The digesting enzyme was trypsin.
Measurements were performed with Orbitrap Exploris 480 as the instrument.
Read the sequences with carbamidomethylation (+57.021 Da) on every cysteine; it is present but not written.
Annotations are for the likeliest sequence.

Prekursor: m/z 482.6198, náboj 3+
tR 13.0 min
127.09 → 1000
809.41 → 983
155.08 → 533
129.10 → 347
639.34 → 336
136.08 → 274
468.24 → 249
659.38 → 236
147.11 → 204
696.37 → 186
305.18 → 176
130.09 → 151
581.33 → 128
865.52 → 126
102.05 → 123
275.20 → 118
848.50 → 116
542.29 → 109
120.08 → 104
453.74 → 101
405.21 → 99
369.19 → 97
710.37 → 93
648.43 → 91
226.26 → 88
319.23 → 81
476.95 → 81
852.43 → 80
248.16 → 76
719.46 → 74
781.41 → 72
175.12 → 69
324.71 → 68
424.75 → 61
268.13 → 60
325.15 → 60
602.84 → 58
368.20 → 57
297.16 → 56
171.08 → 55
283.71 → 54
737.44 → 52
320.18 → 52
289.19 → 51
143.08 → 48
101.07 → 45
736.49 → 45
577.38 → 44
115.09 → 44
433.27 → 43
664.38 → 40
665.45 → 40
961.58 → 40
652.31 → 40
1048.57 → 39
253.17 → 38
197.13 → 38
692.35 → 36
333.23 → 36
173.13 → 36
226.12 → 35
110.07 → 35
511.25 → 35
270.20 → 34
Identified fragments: Imm-E at 102.05 | y1-H2O at 129.10 | y1-NH3 at 130.09 | Imm-Y at 136.08 | y1 at 147.11 | y2 at 248.16 | b5-NH3++ at 289.19 | y3 at 305.18 | b6-NH3++ at 324.71 | b6++ at 333.23 | b8-NH3++ at 424.75 | b8++ at 433.27 | y4 at 468.24 | precursor-NH3+++ at 476.95 | b5-NH3 at 577.38 | y5 at 581.33 | y11++ at 602.84 | b6-NH3 at 648.43 | y12++ at 659.38 | b6 at 665.45 | y6-H2O at 692.35 | y6 at 710.37 | b7-NH3 at 719.46 | b7 at 736.49 | y7 at 781.41 | b8-NH3 at 848.50 | y8 at 852.43 | b8 at 865.52 | b9-NH3 at 961.58 | y10 at 1048.57
Candidates:
- KLRPVAAEIYGTK, 99%
Modifications: none
Elemental formula: C66H112N18O18
Calculated mass: 1444.8402 Da
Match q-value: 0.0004
Peptide ends: one end was not made by the enzyme
Order taken from the database: P4-V5